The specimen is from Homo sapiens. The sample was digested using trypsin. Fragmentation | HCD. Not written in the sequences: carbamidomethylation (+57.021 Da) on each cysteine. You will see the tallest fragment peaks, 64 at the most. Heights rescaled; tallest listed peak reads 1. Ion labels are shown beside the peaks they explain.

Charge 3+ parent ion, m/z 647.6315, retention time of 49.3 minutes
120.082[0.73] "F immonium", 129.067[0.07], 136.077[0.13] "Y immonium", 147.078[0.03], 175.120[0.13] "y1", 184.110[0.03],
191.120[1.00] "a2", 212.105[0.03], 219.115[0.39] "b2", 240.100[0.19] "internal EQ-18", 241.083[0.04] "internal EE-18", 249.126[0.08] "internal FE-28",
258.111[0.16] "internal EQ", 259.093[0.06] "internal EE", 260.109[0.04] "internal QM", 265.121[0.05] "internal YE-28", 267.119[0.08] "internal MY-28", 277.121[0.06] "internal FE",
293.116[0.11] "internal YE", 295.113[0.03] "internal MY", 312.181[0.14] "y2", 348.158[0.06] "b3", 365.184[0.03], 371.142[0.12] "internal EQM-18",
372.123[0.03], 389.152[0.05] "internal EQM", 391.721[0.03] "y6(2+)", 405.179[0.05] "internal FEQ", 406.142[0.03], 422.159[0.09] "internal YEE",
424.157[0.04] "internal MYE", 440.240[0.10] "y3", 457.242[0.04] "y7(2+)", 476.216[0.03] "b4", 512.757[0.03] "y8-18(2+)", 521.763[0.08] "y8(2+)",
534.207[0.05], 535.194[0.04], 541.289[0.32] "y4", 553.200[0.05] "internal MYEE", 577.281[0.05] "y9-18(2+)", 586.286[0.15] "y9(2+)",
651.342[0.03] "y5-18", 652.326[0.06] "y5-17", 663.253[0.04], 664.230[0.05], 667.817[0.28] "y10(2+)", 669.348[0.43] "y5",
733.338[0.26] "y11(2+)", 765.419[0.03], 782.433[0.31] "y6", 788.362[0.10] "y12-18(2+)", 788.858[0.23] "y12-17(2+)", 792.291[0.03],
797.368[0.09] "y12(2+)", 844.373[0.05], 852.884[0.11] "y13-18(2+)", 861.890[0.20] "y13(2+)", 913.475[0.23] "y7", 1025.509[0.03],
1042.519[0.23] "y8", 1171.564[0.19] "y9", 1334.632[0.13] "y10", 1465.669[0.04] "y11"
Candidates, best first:
1. AFEQMYEEMLQTQHR [0.99]
Elemental formula: C83H125N23O27S2
Monoisotopic mass: 1939.8557 Da
Precursor error: +8.8 ppm
Intensity explained: 93%
From protein: ATP-binding cassette sub-family B member 5 (ABCB5, Q2M3G0)
Residues: 895-909
Taxon: Homo sapiens
Measured neutral mass: 1939.873 Da
Stretches of unproven order: A1-F2